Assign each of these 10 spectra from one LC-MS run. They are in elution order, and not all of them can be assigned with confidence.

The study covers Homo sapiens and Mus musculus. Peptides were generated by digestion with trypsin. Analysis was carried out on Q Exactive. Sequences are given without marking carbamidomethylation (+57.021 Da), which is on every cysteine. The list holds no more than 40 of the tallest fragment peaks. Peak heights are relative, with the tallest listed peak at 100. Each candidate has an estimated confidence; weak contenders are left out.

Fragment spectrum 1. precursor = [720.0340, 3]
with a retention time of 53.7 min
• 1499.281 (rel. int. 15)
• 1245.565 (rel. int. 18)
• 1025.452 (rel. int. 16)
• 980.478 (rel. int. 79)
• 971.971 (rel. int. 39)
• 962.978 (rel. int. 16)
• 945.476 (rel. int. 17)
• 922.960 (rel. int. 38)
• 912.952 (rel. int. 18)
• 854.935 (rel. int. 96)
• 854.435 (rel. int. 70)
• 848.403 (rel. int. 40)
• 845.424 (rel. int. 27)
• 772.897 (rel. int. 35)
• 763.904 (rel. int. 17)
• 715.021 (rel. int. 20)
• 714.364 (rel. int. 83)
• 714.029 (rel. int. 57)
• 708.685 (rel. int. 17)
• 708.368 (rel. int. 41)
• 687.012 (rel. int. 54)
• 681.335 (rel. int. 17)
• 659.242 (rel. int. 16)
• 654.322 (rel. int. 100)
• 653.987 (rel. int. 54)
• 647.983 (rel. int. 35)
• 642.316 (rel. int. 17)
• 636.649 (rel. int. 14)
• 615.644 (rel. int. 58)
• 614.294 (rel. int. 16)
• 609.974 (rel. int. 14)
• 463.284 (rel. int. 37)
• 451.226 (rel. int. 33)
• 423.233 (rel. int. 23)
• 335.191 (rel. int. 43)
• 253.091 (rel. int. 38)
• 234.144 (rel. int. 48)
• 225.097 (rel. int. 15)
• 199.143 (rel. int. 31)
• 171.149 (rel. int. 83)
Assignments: 171.149 (a2) | 199.143 (b2) | 225.097 (internal DH-CO) | 234.144 (y2) | 253.091 (internal DH) | 335.191 (y3) | 423.233 (a4) | 451.226 (b4) | 463.284 (y4) | 614.294 (b5) | 615.644 (y16³⁺) | 653.987 (y17³⁺) | 654.322 (y17³⁺ M+1) | 687.012 (y18³⁺) | 714.029 (p-H2O³⁺) | 714.364 (p-NH3³⁺) | 763.904 (y14-H2O²⁺) | 772.897 (y14²⁺) | 845.424 (y15-H2O²⁺) | 848.403 (b15²⁺) | 854.435 (y15²⁺) | 854.935 (y15²⁺ M+1) | 922.960 (y16²⁺) | 962.978 (b17²⁺) | 971.971 (y17-NH3²⁺) | 980.478 (y17²⁺)
Potential peptides: {"VVDHYENPRNVGSLDKTSK": "90%"}
Chemical formula: C92H148N28O32 | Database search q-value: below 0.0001

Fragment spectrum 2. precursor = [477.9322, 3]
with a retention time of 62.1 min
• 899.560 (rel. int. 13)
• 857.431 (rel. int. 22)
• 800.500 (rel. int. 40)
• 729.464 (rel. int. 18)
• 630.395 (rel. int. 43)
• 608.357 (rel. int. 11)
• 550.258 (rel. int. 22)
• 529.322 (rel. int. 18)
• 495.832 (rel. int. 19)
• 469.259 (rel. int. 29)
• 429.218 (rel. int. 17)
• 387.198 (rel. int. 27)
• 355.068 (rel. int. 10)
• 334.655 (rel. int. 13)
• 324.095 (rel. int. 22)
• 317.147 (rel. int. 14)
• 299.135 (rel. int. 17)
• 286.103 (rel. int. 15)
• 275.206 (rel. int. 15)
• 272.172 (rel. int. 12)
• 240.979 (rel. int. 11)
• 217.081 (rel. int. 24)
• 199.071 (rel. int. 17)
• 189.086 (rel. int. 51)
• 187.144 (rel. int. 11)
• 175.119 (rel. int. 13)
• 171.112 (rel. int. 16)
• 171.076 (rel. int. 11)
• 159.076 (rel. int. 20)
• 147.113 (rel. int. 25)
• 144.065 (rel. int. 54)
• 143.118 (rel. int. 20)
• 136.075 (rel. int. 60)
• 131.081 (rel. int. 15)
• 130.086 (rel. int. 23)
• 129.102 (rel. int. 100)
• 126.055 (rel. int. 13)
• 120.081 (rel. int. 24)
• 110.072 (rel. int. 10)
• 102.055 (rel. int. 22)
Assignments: 129.102 (y1-H2O) | 130.086 (y1-NH3) | 147.113 (y1) | 189.086 (a2) | 199.071 (b2-H2O) | 217.081 (b2) | 286.103 (b3-H2O) | 317.147 (internal SASA) | 529.322 (y11²⁺) | 608.357 (y13²⁺) | 630.395 (y6) | 729.464 (y7) | 800.500 (y8) | 899.560 (y9)
Potential peptides: {"DTSASAVAVGLKQGK": "99%"}
Chemical formula: C60H106N18O22 | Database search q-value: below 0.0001 | From protein: Trifunctional enzyme subunit alpha, mitochondrial (HADHA, P40939)

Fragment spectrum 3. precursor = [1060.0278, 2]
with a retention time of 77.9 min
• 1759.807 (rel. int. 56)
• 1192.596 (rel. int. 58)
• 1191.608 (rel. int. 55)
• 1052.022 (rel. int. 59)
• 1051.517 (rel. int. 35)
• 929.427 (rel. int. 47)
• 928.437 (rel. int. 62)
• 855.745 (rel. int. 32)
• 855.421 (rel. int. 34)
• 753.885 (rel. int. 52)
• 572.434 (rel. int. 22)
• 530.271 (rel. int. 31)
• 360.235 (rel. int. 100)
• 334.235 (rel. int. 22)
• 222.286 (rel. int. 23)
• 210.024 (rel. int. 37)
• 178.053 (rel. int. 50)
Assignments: 360.235 (y3) | 530.271 (b4) | 928.437 (b7) | 1051.517 (p-NH3²⁺) | 1052.022 (p-NH3²⁺ M+1) | 1191.608 (y10) | 1759.807 (b14)
Potential peptides: {"IRMEPWDYPAKQEDKGR": "60%", "none of these": "40%"}

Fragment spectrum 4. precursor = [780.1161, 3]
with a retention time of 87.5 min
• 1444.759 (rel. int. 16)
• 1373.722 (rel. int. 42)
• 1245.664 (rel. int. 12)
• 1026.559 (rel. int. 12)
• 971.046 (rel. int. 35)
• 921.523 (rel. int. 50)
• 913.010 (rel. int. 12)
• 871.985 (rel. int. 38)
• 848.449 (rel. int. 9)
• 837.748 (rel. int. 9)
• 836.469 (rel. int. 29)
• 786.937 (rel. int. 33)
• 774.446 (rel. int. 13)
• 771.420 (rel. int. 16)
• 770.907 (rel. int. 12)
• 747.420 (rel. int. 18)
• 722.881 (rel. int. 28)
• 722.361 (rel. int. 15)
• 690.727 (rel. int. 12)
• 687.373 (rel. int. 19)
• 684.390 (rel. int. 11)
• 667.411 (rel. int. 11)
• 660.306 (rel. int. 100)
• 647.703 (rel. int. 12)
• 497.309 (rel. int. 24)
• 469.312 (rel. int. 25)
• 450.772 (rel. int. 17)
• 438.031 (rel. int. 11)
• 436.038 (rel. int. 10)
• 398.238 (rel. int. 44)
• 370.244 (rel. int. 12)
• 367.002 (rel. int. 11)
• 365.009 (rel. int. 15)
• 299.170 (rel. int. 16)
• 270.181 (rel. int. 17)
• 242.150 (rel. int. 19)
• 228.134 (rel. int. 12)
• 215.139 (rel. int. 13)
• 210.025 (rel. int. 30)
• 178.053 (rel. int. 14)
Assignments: 228.134 (internal QV) | 242.150 (internal LQ) | 270.181 (b3) | 299.170 (internal GLQ) | 370.244 (y3-H2O) | 398.238 (b4) | 450.772 (y7²⁺) | 469.312 (a5) | 497.309 (b5) | 667.411 (b7) | 687.373 (y12²⁺) | 722.881 (y13²⁺) | 774.446 (p-NH3³⁺) | 786.937 (y14²⁺) | 836.469 (y15²⁺) | 871.985 (y16²⁺) | 913.010 (y17-NH3²⁺) | 921.523 (y17²⁺) | 971.046 (y18²⁺) | 1026.559 (y19-NH3²⁺) | 1373.722 (y12) | 1444.759 (y13)
Potential peptides: {"VGLQVVAVKAPGFGDNRKNQLK": "90%"}
Chemical formula: C104H176N32O29 | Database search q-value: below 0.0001

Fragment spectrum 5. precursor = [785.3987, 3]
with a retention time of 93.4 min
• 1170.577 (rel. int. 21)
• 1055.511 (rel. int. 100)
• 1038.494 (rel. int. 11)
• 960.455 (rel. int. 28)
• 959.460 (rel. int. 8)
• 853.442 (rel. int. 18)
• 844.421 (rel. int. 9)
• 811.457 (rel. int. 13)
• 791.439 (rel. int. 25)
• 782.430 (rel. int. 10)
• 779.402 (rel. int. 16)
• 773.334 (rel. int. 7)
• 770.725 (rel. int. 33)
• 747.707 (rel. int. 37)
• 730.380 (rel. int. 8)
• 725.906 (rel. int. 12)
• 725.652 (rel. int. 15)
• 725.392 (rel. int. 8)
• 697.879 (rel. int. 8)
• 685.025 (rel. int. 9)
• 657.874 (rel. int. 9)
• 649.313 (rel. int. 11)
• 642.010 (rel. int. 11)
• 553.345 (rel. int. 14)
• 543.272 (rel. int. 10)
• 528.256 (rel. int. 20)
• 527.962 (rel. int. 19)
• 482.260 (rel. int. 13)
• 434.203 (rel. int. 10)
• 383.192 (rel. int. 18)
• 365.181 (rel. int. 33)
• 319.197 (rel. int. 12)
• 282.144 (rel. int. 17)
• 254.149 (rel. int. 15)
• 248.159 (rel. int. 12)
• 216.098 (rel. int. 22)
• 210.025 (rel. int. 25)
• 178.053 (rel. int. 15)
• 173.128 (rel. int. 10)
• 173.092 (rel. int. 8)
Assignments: 173.092 (b2) | 543.272 (b9²⁺) | 649.313 (y6) | 685.025 (y18³⁺) | 697.879 (b12²⁺) | 773.334 (b7) | 779.402 (p-H2O³⁺) | 782.430 (y14-H2O²⁺) | 791.439 (y14²⁺) | 853.442 (b15²⁺) | 960.455 (y9) | 1055.511 (y10-H2O) | 1170.577 (y11)
Potential peptides: {"TAEENLDRRVPIPVDRSCGGL": "90%"}
Chemical formula: C97H164N32O34S | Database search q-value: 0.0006

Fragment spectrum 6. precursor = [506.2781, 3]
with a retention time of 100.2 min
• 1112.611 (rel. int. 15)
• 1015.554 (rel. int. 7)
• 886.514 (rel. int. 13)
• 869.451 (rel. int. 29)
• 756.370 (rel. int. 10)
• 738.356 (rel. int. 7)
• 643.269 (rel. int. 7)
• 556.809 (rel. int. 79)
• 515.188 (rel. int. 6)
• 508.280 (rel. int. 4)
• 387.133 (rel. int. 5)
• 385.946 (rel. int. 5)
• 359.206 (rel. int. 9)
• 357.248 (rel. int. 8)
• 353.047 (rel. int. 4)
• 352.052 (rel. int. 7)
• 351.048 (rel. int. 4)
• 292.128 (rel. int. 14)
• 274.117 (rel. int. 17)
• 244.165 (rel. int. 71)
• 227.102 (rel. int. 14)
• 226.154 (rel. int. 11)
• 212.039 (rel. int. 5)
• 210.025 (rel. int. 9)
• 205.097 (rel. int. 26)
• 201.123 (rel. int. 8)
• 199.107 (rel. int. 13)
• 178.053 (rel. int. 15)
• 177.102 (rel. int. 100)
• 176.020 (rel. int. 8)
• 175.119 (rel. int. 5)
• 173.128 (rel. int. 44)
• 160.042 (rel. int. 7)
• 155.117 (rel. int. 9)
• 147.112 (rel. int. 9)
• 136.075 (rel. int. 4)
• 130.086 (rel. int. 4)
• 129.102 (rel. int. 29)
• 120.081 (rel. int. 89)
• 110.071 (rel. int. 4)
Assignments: 120.081 (F immonium) | 129.102 (y1-H2O) | 130.086 (y1-NH3) | 147.112 (y1) | 173.128 (internal SI-CO) | 177.102 (a2) | 199.107 (internal PE-CO) | 201.123 (internal SI) | 205.097 (b2) | 226.154 (y2-H2O) | 227.102 (internal PE) | 244.165 (y2) | 274.117 (b3-H2O) | 292.128 (b3) | 357.248 (y3) | 387.133 (internal PEC) | 508.280 (y8²⁺) | 515.188 (internal PECQ) | 556.809 (y9²⁺) | 756.370 (internal PECQKL) | 886.514 (y7) | 1015.554 (y8) | 1112.611 (y9)
Potential peptides: {"GFSIPECQKLLPK": "99%"}
Chemical formula: C69H113N17O19S | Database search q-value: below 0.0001 | From protein: Citrate synthase, mitochondrial (CS, O75390)

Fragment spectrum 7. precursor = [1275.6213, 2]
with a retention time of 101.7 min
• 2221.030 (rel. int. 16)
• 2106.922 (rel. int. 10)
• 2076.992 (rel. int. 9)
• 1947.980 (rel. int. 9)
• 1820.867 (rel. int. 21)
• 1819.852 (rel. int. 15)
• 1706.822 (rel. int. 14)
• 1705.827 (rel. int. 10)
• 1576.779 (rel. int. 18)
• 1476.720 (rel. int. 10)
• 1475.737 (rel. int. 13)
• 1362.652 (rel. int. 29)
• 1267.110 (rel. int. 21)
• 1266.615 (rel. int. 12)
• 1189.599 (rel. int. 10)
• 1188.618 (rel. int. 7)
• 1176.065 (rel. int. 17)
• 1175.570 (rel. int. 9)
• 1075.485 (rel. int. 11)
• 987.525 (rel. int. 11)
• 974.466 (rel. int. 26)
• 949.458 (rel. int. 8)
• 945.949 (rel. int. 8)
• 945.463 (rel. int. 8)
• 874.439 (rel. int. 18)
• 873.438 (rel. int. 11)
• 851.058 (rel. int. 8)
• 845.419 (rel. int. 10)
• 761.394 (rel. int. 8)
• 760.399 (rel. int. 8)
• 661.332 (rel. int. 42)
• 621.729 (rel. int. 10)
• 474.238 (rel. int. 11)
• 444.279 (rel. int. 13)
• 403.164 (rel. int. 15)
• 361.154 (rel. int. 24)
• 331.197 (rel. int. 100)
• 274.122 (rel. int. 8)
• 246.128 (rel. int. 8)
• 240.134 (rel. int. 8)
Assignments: 246.128 (internal CI-CO) | 274.122 (internal CI) | 331.197 (y3) | 361.154 (b3) | 403.164 (internal CIE) | 444.279 (y4) | 474.238 (b4) | 661.332 (y6) | 760.399 (y7) | 845.419 (b7) | 874.439 (y8) | 945.463 (b17²⁺) | 974.466 (b8) | 987.525 (y9) | 1175.570 (y21²⁺) | 1176.065 (y21²⁺ M+1) | 1266.615 (p-H2O²⁺) | 1267.110 (p-NH3²⁺) | 1362.652 (y13) | 1475.737 (y14) | 1576.779 (y15) | 1705.827 (y16) | 1706.822 (y16 M+1) | 1819.852 (y17) | 1820.867 (y17 M+1) | 1947.980 (y18) | 2076.992 (y19) | 2106.922 (b19)
Potential peptides: {"TVCIEKNETLGGTCLNVGCIPSK": "99%"}
Chemical formula: C105H180N30O37S3 | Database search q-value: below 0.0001

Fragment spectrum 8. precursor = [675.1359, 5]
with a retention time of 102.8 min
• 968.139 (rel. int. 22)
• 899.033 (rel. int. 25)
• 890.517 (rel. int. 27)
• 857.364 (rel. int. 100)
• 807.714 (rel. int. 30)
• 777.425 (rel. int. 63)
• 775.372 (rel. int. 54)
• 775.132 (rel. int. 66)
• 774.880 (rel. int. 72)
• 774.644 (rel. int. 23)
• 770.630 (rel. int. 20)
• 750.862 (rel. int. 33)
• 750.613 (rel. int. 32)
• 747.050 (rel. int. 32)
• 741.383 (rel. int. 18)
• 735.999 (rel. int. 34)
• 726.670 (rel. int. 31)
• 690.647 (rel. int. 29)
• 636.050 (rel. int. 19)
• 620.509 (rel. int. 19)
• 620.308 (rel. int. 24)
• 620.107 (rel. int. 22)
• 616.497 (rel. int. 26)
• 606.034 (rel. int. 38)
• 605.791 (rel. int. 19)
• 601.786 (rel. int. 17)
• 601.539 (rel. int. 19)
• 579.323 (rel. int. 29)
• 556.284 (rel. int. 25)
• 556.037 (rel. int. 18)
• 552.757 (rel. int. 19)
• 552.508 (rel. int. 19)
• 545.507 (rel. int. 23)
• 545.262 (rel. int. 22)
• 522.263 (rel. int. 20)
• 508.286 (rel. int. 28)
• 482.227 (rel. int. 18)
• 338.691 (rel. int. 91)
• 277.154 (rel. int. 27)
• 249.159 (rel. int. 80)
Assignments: 249.159 (a2) | 277.154 (b2) | 338.691 (y6²⁺) | 482.227 (internal PPSAE) | 508.286 (y4) | 579.323 (y5) | 747.050 (y19³⁺) | 777.425 (y7) | 890.517 (y8)
Potential peptides: {"LYPPSAEYPDLRKHNNCMASHLTPAVYAR": "90%"}
Chemical formula: C149H227N43O43S2 | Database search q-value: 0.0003

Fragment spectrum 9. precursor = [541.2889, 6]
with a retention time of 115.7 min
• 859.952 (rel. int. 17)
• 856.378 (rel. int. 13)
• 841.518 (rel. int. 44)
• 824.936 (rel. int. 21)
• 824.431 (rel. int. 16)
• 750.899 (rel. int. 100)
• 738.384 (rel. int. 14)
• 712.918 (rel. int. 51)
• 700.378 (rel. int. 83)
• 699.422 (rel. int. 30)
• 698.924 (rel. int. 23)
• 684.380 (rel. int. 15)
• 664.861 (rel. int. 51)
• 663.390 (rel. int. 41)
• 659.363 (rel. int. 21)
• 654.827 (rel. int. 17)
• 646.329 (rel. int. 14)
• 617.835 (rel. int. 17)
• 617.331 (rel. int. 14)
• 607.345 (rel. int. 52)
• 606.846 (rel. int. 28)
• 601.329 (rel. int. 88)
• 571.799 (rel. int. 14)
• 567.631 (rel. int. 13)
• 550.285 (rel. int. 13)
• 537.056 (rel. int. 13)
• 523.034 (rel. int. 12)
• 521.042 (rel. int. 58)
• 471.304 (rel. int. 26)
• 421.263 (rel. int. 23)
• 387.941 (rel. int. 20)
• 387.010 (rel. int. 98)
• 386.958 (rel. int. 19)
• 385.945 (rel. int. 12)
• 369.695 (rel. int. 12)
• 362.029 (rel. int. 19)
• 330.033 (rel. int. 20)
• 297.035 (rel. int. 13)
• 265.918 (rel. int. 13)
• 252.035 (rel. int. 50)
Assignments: 471.304 (y4) | 571.799 (b11²⁺) | 607.345 (y11²⁺) | 654.827 (b13-H2O²⁺) | 659.363 (y6) | 664.861 (y12²⁺) | 700.378 (y13²⁺) | 750.899 (y14²⁺) | 824.431 (y15²⁺) | 824.936 (y15²⁺ M+1) | 859.952 (y16²⁺)
Potential peptides: {"VLENAEGARTTPSVVAFTADGERLVGMPAKR": "90%"}
Chemical formula: C139H232N42O45S | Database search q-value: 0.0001

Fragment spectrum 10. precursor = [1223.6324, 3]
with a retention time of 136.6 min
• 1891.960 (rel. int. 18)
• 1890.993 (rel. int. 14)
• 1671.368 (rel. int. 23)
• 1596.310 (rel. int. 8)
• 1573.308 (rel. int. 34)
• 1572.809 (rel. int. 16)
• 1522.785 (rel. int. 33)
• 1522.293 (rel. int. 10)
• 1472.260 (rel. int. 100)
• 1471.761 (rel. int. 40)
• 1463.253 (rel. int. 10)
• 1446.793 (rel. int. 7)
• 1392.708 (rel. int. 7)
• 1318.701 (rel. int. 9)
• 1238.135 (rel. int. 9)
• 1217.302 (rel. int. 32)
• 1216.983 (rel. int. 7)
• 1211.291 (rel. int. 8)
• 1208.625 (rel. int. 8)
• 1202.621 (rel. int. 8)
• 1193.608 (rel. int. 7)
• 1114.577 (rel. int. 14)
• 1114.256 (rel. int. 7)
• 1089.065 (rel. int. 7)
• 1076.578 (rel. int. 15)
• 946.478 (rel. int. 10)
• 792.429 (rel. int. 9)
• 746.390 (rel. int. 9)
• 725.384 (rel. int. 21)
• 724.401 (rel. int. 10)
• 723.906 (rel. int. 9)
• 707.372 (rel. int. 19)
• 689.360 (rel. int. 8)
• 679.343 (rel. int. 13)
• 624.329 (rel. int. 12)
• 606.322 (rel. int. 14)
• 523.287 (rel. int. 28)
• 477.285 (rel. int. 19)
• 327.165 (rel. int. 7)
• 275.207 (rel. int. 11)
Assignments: 275.207 (y2) | 327.165 (b3) | 477.285 (y4) | 523.287 (b5) | 606.322 (b6-H2O) | 624.329 (b6) | 679.343 (y6) | 707.372 (b7-H2O) | 725.384 (b7) | 792.429 (y7) | 1076.578 (y10)
Potential peptides: {"(-17.03)-QSKPVTTP(+15.99)EEIAQVATISANGDKDIGNIISDAMKK": "55%", "(-17.03)-QSKPVTTPEEIAQVATISANGDKDIGNIISDAM(+15.99)KK": "35%"}
The fragments leave the site open.
From protein: 60 kDa heat shock protein, mitochondrial (Hspd1, P63038)